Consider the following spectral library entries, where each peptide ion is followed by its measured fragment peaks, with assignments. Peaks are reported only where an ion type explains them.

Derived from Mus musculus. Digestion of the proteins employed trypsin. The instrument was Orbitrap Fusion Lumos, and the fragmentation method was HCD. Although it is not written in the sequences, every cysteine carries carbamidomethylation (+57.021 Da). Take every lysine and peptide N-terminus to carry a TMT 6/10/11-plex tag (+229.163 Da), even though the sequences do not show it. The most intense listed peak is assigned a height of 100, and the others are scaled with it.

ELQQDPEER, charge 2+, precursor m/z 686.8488
158.092	3	y1-NH3
175.119	18	y1
199.108	2	internal PE-CO
227.103	4	internal PE
230.170	16	intact tag
286.151	2	y2-H2O
287.135	2	y2-NH3
304.161	25	y2
331.218	13	a1
356.145	2	internal PEE
359.213	19	b1
444.301	4	a2
472.297	11	b2
512.246	2	y4-H2O
513.230	10	y4-NH3
530.257	100	y4
572.359	3	a3
600.355	15	b3
678.337	1	precursor-NH3^2
700.418	3	a4
728.413	8	b4
826.413	5	b5-NH3
843.439	81	b5
901.399	2	y7
1014.483	7	y8
1041.538	3	a7
1069.534	7	b7
1198.572	3	b8
P(correct): 99%

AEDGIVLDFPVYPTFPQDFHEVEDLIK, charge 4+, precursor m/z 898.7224
120.081	29	immonium F
136.076	6	immonium Y
169.134	18	internal PV-CO
181.097	7	internal PT-H2O
197.129	20	internal PV
199.108	4	internal PT
226.119	3	internal PQ
229.118	4	internal LD
230.170	9	intact tag
245.129	4	internal FP
328.187	9	internal VLD
341.146	9	internal PQD
360.192	7	internal PVY
376.276	25	y1
430.251	3	b2
488.215	6	internal FPQD
489.361	12	y2
545.278	20	b3
602.299	28	b4
602.445	23	y3
606.346	4	y8^2
625.274	6	internal PQDFH
686.315	4	internal PTFPQD
687.388	21	a5
715.383	97	b5
717.472	13	y4
754.317	9	internal PQDFHE
786.457	4	a6
814.451	63	b6
840.944	4	y12-H2O^2
846.514	19	y5
849.949	39	y12^2
923.484	10	y13^2
927.536	12	b7
945.582	25	y6
974.008	3	y14^2
1013.529	3	y15-H2O^2
1022.534	22	y15^2
1042.562	100	b8
1056.615	4	y7-H2O
1074.625	21	y7
1104.066	5	y16^2
1104.566	9	y16^2 13C
1161.636	6	a9
1189.631	29	b9
1211.684	19	y8
1358.753	11	y9
1385.752	3	b11
1473.779	5	y10
1698.890	13	y12
P(correct): 99%